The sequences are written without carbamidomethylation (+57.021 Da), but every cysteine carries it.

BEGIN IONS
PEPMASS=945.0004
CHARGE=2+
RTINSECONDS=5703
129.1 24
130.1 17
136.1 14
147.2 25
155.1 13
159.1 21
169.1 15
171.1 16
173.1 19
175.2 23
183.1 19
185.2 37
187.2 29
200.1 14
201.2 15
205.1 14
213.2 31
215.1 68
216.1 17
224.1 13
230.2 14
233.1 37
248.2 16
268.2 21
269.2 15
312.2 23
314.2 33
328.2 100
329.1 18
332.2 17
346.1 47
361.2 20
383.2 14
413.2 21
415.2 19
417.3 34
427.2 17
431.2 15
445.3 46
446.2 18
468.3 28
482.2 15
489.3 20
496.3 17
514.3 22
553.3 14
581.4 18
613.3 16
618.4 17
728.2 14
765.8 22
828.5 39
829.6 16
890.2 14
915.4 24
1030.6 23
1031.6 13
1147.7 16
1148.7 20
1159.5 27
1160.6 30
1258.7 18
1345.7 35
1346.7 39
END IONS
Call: MTIVVSVEDSPLEQITK
Match probability: 99%
Could also be: none in contention
Theoretical neutral mass: 1887.9863 Da
Mass error: -0.0 ppm
Matched intensity: 48%
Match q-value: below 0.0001
Taxon: Mycolicibacterium smegmatis
Order not fixed by the main ion series: M1-T2, P11-L12
Ions assigned:
129.1: y1-H2O
147.2: y1
205.1: a2
215.1: b2-H2O
230.2: y2-H2O
233.1: b2
248.2: y2
328.2: b3-H2O
346.1: b3
361.2: y3
417.3: a4
427.2: b4-H2O
445.3: b4
446.2: b4 13C
489.3: y4
613.3: b6-H2O
618.4: y5
828.5: y7
829.6: y7 13C
915.4: y8
1030.6: y9
1031.6: y9 13C
1159.5: y10
1258.7: y11
1345.7: y12

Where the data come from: Material from Mycolicibacterium smegmatis was analysed. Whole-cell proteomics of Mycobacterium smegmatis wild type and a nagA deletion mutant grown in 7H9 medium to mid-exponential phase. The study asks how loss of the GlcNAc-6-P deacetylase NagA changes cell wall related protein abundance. The proteins had been digested by trypsin. Instrument = Orbitrap Fusion. Fragment masses are of low resolution, good to about 0.5 m/z.